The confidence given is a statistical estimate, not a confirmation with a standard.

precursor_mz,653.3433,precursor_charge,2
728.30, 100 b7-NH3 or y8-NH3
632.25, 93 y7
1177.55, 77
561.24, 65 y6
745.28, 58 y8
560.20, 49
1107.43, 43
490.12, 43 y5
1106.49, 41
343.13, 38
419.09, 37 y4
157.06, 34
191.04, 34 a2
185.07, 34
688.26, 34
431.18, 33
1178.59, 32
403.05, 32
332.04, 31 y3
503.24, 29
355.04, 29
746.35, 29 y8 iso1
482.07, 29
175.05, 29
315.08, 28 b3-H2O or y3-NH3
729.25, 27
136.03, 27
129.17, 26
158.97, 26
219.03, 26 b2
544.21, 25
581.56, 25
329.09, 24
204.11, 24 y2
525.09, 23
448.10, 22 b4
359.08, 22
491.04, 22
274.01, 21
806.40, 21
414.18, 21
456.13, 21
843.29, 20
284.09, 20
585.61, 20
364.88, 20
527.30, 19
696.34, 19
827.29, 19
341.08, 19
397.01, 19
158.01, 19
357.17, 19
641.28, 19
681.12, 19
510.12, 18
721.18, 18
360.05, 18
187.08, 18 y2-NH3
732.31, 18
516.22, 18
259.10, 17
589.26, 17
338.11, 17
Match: FANDLLAAASQGK (high)
Intensity explained: 32%
Backbone bonds with an ion: 9 of 12
Observed mass: 1304.672 Da

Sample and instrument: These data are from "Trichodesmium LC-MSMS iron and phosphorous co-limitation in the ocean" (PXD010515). This one is from Trichodesmium erythraeum IMS101. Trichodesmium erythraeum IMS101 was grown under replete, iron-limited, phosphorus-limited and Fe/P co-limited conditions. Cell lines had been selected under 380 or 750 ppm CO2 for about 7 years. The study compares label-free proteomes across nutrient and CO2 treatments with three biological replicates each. Sample details: strain: IMS101. The peptides result from digestion with trypsin. Data were collected on Orbitrap Fusion. MS2 resolution: low (0.5 m/z tolerance).